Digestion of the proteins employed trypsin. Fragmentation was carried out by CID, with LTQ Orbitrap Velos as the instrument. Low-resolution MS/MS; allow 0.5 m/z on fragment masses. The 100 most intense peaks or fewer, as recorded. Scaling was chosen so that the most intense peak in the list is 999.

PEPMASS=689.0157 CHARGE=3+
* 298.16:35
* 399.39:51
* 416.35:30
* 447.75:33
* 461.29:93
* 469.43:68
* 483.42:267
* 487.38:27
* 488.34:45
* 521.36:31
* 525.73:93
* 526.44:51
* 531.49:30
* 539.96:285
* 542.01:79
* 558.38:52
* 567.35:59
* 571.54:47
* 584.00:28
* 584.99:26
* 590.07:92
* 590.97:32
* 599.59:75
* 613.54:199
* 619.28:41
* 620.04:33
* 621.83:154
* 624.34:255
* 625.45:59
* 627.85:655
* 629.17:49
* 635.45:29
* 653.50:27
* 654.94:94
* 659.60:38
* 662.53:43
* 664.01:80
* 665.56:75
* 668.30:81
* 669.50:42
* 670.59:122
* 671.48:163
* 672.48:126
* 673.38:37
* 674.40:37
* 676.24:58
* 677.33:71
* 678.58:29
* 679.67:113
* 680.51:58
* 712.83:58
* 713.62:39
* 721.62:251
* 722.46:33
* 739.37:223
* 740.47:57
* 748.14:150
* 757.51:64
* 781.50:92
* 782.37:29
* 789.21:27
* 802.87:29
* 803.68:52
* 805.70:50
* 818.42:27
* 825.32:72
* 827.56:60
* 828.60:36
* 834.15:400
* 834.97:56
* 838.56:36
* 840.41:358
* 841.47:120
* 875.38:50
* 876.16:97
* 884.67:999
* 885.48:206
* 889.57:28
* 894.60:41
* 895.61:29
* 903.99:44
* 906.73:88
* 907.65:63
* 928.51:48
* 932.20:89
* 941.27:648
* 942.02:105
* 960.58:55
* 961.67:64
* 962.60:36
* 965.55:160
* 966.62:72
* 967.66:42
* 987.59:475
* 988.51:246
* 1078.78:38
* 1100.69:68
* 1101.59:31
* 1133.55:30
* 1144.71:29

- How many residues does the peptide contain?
  Length: 18 residues.

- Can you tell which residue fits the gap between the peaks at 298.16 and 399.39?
  That is a gap of 101.23, so it matches threonine (T) (residue mass 101.05).

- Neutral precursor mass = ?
  Multiplying (m/z − 1.00728) by 3 gives a neutral mass of 2064.025 Da.

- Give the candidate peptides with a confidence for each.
  ALITGDKEHIFTDYGQTR
Confidence: 99%

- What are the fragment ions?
  298.16 b3, 399.39 b4, 461.29 y4, 483.42 b9 2+, 539.96 b10 2+, 590.07 y15 3+, 613.54 b11 2+, 624.34 y5, 625.45 y5 13C, 627.85 y16 3+, 654.94 b12-H2O 2+, 664.01 b12 2+, 671.48 a7, 721.62 b13 2+, 739.37 y6, 740.47 y6 13C, 748.14 y12 2+, 834.15 y14 2+, 840.41 y7, 841.47 y7 13C, 884.67 y15 2+, 932.20 y16-H2O 2+, 941.27 y16 2+, 965.55 b9, 966.62 b9 13C, 987.59 y8, 988.51 y8 13C

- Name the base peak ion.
  m/z 884.67 corresponds to y15 2+, i.e. the last 15 residues (TGDKEHIFTDYGQTR), charge 2+.